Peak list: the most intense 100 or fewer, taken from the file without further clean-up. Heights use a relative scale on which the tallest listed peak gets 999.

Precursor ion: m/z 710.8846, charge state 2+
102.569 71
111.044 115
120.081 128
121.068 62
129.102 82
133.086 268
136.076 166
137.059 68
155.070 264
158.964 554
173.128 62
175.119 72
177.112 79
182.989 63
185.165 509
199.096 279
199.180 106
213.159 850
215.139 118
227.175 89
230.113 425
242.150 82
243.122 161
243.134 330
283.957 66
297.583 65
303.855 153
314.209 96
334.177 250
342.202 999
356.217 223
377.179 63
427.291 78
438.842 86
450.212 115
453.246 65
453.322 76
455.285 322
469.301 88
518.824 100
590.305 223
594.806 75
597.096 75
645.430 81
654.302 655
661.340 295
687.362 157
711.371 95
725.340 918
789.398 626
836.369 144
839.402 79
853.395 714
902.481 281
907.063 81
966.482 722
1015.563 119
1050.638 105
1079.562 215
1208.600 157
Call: VLEILQAGFM(+15.99)QR
Confidence in the match: 99%
Next best: none found
Chemical formula: C63H105N17O18S
Theoretical neutral mass: 1419.7544 Da
Error: +0.2 ppm
Explained intensity: 68%
Backbone bonds with an ion: 8 of 11
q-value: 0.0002
Measured neutral mass: 1419.755 Da
Matched peaks: 120.081 (immonium F); 175.119 (y1); 185.165 (a2); 199.180 (int IL-CO); 213.159 (b2); 215.139 (int LE-CO); 227.175 (int IL); 242.150 (int LQ); 243.134 (int LE); 314.209 (a3); 342.202 (b3); 356.217 (int LEI); 427.291 (a4); 450.212 (y3); 455.285 (b4); 469.301 (int LEIL); 590.305 (y5-CH4SO); 654.302 (y5); 661.340 (y6-CH4SO); 725.340 (y6); 789.398 (y7-CH4SO); 836.369 (y7-NH3); 853.395 (y7); 902.481 (y8-CH4SO); 966.482 (y8); 1015.563 (y9-CH4SO); 1079.562 (y9); 1208.600 (y10)

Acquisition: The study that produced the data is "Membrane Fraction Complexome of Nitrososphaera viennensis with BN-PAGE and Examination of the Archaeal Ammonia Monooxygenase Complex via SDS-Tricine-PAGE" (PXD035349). Sample: Nitrososphaera viennensis EN76. Sample details: strain: EN76; material: membrane fraction; medium: freshwater medium with ammonium chloride and pyruvate; setting: continuous bioreactor culture; extract: n-dodecyl-beta-D-maltoside solubilised membrane proteins, gel bands. Proteins were subjected to digestion with trypsin. Recorded on Q Exactive HF. Fragment peaks have been charge-reduced to 1+ wherever their charge could be determined.